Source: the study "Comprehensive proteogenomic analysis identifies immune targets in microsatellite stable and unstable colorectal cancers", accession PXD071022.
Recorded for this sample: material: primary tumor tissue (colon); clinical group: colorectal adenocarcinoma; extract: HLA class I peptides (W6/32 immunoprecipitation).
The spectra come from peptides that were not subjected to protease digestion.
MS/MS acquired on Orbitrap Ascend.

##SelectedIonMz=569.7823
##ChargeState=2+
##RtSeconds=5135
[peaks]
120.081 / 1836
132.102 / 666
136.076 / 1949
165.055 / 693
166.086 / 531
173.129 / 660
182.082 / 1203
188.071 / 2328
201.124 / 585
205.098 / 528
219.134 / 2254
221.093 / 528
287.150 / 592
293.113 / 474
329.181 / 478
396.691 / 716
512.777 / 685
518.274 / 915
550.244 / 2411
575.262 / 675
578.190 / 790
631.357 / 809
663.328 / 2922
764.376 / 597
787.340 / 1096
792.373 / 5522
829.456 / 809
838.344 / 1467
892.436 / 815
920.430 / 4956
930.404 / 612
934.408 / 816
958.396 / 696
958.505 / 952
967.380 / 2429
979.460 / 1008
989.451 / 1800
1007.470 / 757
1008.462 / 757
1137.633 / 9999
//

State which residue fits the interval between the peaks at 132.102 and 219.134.
The residue mass of serine (S) is 87.032, which matches the gap of 87.032.

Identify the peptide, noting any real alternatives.
FRMDIEQSL
Conf.: confident, 99%

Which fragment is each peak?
{"y1 +L": 132.102, "y2 +S": 219.134, "b4": 550.244, "b5 +I": 663.328, "b6 +E": 792.373, "b6^2+": 396.691, "b7 +Q": 920.430, "b8 +S": 1007.470, "y2-18": 201.124, "y3-18": 329.181, "b2-17": 287.150, "b8-18": 989.451, "a6": 764.376, "a7": 892.436, "imm. F": 120.081}

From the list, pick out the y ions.
y1 and y2.

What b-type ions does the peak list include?
b4, b5, b6, b7 and b8.